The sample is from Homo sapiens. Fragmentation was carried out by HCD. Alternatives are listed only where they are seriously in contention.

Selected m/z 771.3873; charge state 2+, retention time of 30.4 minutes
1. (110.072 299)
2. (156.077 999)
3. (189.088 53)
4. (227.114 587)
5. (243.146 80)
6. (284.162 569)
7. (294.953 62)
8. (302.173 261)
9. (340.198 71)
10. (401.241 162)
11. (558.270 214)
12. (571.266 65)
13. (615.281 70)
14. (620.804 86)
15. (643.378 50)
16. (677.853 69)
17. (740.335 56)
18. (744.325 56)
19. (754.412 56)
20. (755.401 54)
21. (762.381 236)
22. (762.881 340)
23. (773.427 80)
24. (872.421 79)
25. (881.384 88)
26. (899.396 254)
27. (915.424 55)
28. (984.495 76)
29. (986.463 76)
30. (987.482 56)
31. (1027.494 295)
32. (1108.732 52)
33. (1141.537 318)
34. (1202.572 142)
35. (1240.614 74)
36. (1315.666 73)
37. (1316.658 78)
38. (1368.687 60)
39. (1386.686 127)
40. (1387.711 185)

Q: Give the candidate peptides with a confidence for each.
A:
* STLVNKEPDSMLAH (99%)

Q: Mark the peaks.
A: 156.077 (y1); 227.114 (y2); 284.162 (b3-H2O); 762.881 (p-NH3(2+)); 1141.537 (y10); 110.072 (Imm-H); 1027.494 (y9); 302.173 (b3); 899.396 (y8); 762.381 (p-H2O(2+)); 558.270 (y5); 401.241 (b4); 1202.572 (b11); 1386.686 (b13); 881.384 (y8-H2O); 620.804 (y11(2+)); 243.146 (int. NK); 1316.658 (b12 iso1); 984.495 (b9); 1240.614 (y11); 1315.666 (b12); 340.198 (y3); 615.281 (int. PDSMLA); 571.266 (y10(2+)); 1368.687 (b13-H2O); 754.412 (b7-H2O); 755.401 (b7-NH3); 189.088 (b2); 643.378 (b6)

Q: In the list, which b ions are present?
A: b2, b3, b4, b6, b9, b11, b12 and b13.

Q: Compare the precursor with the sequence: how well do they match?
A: The calculated m/z is 771.3850, so the error is +2.9 ppm.

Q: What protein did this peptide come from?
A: BTB/POZ domain-containing protein KCTD9 (KCTD9, Q7L273), residues 105 to 118.

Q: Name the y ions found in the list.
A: y1, y2, y3, y5, y8, y9, y10 and y11.